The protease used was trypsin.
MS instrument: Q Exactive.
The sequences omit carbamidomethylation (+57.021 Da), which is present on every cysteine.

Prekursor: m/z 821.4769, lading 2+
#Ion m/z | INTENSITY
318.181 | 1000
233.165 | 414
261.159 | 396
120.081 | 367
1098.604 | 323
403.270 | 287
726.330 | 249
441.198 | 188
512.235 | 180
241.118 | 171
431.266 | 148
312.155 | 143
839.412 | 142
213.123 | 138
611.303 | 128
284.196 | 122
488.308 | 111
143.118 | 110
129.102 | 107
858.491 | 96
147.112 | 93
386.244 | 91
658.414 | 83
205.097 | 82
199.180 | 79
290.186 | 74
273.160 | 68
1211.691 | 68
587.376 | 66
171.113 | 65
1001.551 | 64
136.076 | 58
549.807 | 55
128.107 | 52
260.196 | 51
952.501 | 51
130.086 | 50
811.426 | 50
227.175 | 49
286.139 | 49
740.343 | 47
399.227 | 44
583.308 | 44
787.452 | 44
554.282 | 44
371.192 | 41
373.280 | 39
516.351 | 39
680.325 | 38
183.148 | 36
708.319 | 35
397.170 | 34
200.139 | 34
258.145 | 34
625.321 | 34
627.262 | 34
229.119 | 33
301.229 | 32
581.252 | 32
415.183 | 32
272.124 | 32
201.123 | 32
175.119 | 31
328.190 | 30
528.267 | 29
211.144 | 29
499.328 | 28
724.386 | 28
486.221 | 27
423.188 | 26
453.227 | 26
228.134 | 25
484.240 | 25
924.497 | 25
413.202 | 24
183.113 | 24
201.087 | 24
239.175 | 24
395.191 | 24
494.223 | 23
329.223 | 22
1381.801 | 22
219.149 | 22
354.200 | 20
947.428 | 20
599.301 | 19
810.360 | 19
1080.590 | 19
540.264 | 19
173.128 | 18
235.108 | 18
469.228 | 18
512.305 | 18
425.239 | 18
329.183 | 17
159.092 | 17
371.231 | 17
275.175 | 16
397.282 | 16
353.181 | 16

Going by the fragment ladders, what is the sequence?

The neutral mass is 1640.939 Da for the 2+ precursor at m/z 821.4769.

From the C-terminus, the y series, with water plus one proton (19.018) as its origin:
y1 147.112: +128.094 = K
y2 260.196: +113.084 = L/I
y3 373.280: +113.084 = L/I
y4 488.308: +115.028 = D
y5 587.376: +99.068 = V
y6 658.414: +71.038 = A
y7 787.452: +129.038 = E
y8 858.491: +71.039 = A
y9 1001.551: +143.060 = E(+14.02)
y10 1098.604: +97.053 = P
y11 1211.691: +113.087 = L/I
y13 1381.801: +170.110 = a gap that fits A + V, or G + L/I (order open)
Whole peptide (MH+) minus the last y ion: 260.15 = a gap that fits F + L/I (order open)

Starting from a proton (1.007), the b series reads from the N-terminus:
b2 261.159: +260.152 = a gap that fits F + L/I (order open)
b3 318.181: +57.022 = G
b4 431.266: +113.085 = L/I

From these steps alone: <260.152>GLLPE(+14.02)AEAVDLLK. I and L are not distinguished.

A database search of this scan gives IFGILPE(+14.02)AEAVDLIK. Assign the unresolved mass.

260.152: IF, 260.152 by calculation
Whole peptide: calculated 1640.939 Da, measured 1640.939.

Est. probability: 0.90
Interpreted peaks: imm F 120.081 | y1-H2O 129.102 | y1-NH3 130.086 | int(GI-CO) 143.118 | y1 147.112 | int(GI) 171.113 | int(LP-CO) 183.148 | int(IL-CO) 199.180 | int(AE) 201.087 | int(DL-CO) 201.123 | int(FG) 205.097 | int(LP) 211.144 | int(PE(+14.02)-CO) 213.123 | int(IL) 227.175 | int(DL) 229.119 | a2 233.165 | int(PE(+14.02)) 241.118 | y2 260.196 | b2 261.159 | int(AEA) 272.124 | int(GIL) 284.196 | int(AVD) 286.139 | a3 290.186 | int(PE(+14.02)A) 312.155 | b3 318.181 | int(LPE(+14.02)) 354.200 | int(AEAV) 371.192 | y3 373.280 | a4 403.270 | int(E(+14.02)AEA) 415.183 | int(LPE(+14.02)A) 425.239 | b4 431.266 | int(PE(+14.02)AE) 441.198 | y4 488.308 | int(PE(+14.02)AEA) 512.235 | y10^2 549.807 | y5 587.376 | int(PE(+14.02)AEAV) 611.303 | y6 658.414 | y7 787.452 | y8 858.491 | y9 1001.551 | y10-H2O 1080.590 | y10 1098.604 | y11 1211.691 | y13 1381.801